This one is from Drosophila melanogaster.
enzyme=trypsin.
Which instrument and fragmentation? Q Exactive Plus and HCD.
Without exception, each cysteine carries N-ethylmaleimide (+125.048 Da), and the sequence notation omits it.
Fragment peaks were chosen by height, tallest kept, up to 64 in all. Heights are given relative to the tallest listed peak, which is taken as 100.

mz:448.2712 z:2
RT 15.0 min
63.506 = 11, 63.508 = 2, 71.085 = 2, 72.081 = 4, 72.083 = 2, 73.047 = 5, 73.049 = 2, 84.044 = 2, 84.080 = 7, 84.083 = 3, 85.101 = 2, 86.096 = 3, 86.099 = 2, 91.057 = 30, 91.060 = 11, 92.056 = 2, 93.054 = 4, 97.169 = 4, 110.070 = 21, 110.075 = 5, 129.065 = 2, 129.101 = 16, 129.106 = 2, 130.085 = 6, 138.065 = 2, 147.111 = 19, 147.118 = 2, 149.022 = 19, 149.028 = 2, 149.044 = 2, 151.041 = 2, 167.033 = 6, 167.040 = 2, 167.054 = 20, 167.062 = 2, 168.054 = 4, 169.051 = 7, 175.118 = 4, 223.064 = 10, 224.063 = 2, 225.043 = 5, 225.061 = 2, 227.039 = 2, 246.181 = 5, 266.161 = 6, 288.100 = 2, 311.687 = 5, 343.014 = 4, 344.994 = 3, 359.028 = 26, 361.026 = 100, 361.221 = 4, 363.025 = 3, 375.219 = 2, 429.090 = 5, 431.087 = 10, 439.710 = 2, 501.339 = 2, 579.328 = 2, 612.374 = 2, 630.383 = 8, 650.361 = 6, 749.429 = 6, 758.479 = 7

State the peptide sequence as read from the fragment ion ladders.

Precursor m/z 448.2712 at 2+ works out to 894.528 Da neutral mass.

Series: y; read from: C-terminus; start: water plus a proton (19.018):
y1 147.111: +128.093 = K
y2 246.181: +99.070 = V
y? 501.339: +255.158 = a gap that fits R + V (order open)
y? 630.383: +129.044 = E
y? 758.479: +128.096 = K
MH+ - last y ion: 137.06 = H

b-ion series, N-terminus onward, starting at 1.007 (a proton):
b2 266.161: +265.154 = a gap that fits H + K (order open)
b? 579.328: +313.167 = an open gap
b? 650.361: +71.033 = A
b? 749.429: +99.068 = V
How far from the last b ion to MH+ minus water? 128.10 = K

Between the cleavages of b 579.328 and y 501.339, by the precursor mass: 184.12 = a gap that fits A + L/I (order open)

From these steps alone: HKE<gap 184.12>AVK.

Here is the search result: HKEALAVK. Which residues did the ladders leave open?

The gap of 184.12 is AL, calculated 184.121.
The peptide's calculated mass is 894.529 Da.

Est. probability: 0.99
Ion assignments: 72.081 imm. V, 84.044 imm. E-18, 84.080 imm. K-17, 86.096 imm. L/I, 110.070 imm. H, 129.101 y1-18, 130.085 y1-17, 147.111 y1, 246.181 y2, 266.161 b2, 375.219 b7^2, 501.339 y5, 579.328 b5, 612.374 y6-18, 630.383 y6, 650.361 b6, 749.429 b7, 758.479 y7